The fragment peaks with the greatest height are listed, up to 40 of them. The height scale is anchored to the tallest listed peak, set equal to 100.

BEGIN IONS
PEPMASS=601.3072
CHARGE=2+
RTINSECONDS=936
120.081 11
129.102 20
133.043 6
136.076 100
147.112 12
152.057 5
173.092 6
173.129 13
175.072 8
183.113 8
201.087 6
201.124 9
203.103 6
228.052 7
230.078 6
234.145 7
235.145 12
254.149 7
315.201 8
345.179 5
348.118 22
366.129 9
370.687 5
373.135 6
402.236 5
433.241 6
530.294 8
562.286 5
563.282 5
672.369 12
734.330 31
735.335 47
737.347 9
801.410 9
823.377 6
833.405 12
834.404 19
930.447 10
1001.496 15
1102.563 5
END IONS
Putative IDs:
1) VTAEEAAGASPAK: 0.99
Mods: none
Elemental formula: C50H84N14O20
Calculated mass: 1200.5986 Da
Explained intensity: 27%
Backbone bonds with an ion: 8 of 12
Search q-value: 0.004
Source protein: MARCKS-related protein (MARCKSL1, P49006)
Protein's organism: Homo sapiens
Measured neutral mass: 1200.600 Da
Annotation:
129.10	y1-18
147.11	y1
173.13	a2
183.11	b2-18
201.12	b2
254.15	b3-18
315.20	y3
402.24	y4
530.29	y6
672.37	y8
801.41	y9
930.45	y10
1001.50	y11

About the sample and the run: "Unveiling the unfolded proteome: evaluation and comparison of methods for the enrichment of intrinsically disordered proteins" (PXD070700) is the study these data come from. The sample was sourced from Homo sapiens. Protease used: trypsin. Which instrument and fragmentation? Orbitrap Exploris 240 and HCD.